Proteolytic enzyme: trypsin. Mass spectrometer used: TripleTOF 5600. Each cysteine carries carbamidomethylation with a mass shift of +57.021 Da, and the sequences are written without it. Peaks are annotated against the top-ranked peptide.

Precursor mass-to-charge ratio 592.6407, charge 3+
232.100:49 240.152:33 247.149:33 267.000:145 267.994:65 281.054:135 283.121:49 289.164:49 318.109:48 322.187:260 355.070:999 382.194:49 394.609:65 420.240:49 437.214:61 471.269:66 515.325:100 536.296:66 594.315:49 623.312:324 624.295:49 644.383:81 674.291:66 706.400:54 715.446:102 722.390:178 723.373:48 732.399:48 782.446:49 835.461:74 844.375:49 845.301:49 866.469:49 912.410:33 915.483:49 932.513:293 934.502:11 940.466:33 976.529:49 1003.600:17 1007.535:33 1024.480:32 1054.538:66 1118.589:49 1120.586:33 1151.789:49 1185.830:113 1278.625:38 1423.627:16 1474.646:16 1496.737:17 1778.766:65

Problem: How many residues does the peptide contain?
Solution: Length: 16 residues.

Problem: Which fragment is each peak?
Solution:
ion	m/z
y2+	322.19
y3+	437.21
y5+	623.31
y6+	722.39
y7+	835.46
b8+	844.38
y8-NH3+	915.48
y8+	932.51
b10+	1054.54
y10+	1118.59
y11+	1278.63

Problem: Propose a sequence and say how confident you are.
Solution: GILDVCDAPLVSVDFR
Match probability: 99%

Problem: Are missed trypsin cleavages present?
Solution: It has none.